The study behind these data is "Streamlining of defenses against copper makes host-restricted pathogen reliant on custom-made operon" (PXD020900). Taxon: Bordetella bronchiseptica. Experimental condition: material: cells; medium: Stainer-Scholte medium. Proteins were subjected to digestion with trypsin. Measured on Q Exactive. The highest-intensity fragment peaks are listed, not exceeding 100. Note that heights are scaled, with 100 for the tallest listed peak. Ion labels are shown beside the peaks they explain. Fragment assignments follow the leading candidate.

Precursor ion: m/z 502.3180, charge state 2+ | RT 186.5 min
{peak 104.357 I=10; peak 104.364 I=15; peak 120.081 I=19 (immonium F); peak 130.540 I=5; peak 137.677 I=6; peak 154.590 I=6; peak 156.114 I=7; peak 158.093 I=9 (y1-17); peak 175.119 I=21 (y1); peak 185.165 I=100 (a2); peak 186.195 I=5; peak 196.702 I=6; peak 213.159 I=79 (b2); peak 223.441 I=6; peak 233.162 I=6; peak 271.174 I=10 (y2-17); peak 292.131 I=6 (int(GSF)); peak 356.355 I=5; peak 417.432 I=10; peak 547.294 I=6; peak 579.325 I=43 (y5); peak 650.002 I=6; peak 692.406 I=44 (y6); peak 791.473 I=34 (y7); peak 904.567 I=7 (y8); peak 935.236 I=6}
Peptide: VLVIGSFLR
ID confidence: near certain, 99%
Molecular formula: C48H82N12O11
Matched intensity: 78%
Bonds covered: 5 of 8
Taxon: Bordetella bronchiseptica